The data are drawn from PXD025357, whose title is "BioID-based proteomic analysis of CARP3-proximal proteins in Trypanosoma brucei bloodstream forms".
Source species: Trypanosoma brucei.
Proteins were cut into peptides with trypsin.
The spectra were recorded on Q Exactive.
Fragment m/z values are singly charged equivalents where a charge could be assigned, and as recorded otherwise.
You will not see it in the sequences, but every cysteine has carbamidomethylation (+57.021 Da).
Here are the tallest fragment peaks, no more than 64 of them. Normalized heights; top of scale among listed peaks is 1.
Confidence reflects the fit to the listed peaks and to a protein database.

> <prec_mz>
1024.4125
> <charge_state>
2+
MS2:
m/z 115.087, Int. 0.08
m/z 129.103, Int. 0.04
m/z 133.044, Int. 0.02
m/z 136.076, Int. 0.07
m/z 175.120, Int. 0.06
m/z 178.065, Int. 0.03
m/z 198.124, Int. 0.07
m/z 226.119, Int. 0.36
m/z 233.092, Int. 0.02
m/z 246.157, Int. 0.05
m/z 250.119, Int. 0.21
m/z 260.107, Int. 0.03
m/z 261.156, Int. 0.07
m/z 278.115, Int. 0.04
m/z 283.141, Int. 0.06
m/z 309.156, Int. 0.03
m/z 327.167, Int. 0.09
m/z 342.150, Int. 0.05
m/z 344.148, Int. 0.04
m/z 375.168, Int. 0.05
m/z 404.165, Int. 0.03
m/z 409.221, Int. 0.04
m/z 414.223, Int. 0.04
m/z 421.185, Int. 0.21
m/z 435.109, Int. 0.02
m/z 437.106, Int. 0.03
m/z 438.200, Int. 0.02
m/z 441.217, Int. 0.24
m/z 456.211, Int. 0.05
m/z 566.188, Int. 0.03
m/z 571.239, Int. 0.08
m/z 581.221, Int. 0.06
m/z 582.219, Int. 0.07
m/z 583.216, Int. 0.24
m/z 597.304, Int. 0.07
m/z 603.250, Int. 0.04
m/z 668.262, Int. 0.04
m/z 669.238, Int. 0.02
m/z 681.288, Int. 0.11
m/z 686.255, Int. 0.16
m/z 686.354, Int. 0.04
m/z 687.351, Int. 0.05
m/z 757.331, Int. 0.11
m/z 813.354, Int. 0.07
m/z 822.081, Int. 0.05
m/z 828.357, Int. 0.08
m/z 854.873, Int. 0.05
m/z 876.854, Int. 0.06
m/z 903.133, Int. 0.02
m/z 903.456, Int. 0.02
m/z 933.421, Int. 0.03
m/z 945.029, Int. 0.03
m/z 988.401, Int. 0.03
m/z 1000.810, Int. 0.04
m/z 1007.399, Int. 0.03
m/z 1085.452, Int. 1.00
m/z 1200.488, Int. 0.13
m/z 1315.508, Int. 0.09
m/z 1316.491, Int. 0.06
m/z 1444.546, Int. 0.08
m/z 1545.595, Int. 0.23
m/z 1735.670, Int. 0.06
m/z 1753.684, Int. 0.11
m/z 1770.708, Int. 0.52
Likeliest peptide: NYPQTEDDPCACSTYAR
Confidence in the match: 99%
Bonds covered: 13 of 16
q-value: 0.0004
Protein match: C2 domain-containing protein (Tb11.02.1980, Q385X5)
Taxon: Trypanosoma brucei
Observed mass: 2046.810 Da
Fragment annotation: 175.120 = y1; 246.157 = y2; 409.221 = y3; 597.304 = y5; 757.331 = y6; 988.401 = y8; 1085.452 = y9; 1200.488 = y10; 1315.508 = y11; 1444.546 = y12; 1545.595 = y13; 1770.708 = y15; 278.115 = b2; 375.168 = b3; 1753.684 = y15-NH3; 876.854 = y15-H2O++; 260.107 = b2-H2O; 250.119 = a2; 198.124 = int. PQ-CO; 226.119 = int. PQ; 309.156 = int. PQT-H2O; 327.167 = int. PQT; 456.211 = int. PQTE; 571.239 = int. PQTED; 133.044 = imm(C(cam)); 136.076 = imm(Y)